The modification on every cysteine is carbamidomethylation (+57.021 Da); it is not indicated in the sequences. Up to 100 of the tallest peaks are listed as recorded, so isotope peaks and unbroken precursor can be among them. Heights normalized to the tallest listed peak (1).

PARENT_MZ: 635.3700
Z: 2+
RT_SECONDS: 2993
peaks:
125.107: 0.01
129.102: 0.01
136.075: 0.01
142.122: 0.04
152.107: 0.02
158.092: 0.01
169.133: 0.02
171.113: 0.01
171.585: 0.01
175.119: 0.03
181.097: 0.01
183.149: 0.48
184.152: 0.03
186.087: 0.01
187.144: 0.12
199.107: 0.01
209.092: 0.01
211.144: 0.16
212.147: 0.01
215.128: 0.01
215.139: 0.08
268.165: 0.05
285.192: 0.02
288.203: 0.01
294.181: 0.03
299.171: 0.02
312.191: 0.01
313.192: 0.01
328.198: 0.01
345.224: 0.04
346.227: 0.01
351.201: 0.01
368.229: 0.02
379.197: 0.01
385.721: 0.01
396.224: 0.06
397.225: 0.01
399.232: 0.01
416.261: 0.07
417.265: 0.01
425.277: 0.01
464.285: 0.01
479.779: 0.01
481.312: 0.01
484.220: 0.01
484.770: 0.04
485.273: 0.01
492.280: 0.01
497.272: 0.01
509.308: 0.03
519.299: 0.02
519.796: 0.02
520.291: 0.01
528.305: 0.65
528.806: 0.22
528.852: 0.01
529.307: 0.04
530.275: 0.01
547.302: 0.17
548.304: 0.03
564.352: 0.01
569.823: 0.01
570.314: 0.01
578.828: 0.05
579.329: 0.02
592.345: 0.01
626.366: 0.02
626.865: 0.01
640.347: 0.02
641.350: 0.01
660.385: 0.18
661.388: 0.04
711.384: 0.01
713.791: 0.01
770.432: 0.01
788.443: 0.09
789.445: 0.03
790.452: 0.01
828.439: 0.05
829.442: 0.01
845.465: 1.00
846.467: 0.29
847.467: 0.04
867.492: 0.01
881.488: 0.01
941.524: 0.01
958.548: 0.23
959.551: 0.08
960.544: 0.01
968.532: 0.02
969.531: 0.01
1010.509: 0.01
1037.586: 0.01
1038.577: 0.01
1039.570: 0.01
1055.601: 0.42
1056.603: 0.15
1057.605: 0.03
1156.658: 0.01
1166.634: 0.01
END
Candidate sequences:
1) LTPIGQLMAGLR: 0.99
Mods: none; Chemical formula: C56H100N16O15S; Calculated mass: 1268.7275 Da; Mass error: -1.6 ppm; Matched intensity: 92%; Bond coverage: 11 of 11; Order taken from the database: none
Fragment assignments: 158.092 (y1-NH3), 171.113 (internal IG), 175.119 (y1), 181.097 (internal TP-H2O), 183.149 (internal PI-CO), 184.152 (internal PI-CO iso1), 186.087 (internal GQ), 187.144 (a2), 199.107 (internal TP), 211.144 (internal PI), 212.147 (internal PI iso1), 215.139 (b2), 268.165 (internal PIG), 288.203 (y2), 294.181 (b3-H2O), 299.171 (internal IGQ), 312.191 (b3), 313.192 (b3 iso1), 328.198 (y3-NH3), 345.224 (y3), 346.227 (y3 iso1), 396.224 (internal PIGQ), 397.225 (internal PIGQ iso1), 399.232 (y4-NH3), 416.261 (y4), 417.265 (y4 iso1), 425.277 (b4), 464.285 (b5-H2O), 479.779 (y9(2+)), 509.308 (internal PIGQL), 528.305 (y10(2+)), 528.806 (y10(2+) iso1), 529.307 (y10(2+) iso2), 530.275 (y5-NH3), 547.302 (y5), 548.304 (y5 iso1), 569.823 (y11-H2O(2+)), 570.314 (y11-NH3(2+)), 578.828 (y11(2+)), 579.329 (y11(2+) iso1), 592.345 (b6-H2O), 626.366 (parent-H2O(2+)), 626.865 (parent-H2O(2+) iso1), 640.347 (internal PIGQLM), 641.350 (internal PIGQLM iso1), 660.385 (y6), 661.388 (y6 iso1), 788.443 (y7), 789.445 (y7 iso1), 790.452 (y7 iso2), 828.439 (y8-NH3), 829.442 (y8-NH3 iso1), 845.465 (y8), 846.467 (y8 iso1), 847.467 (y8 iso2), 941.524 (y9-NH3), 958.548 (y9), 959.551 (y9 iso1), 1038.577 (y10-NH3), 1055.601 (y10), 1056.603 (y10 iso1), 1057.605 (y10 iso2), 1156.658 (y11)

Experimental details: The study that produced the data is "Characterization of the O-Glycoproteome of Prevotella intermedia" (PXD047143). Material from Prevotella intermedia ATCC 25611 = DSM 20706 was analysed. Sample details: strain: ATCC 25611. Proteolysis was carried out with trypsin. Instrument used: Orbitrap Fusion Lumos.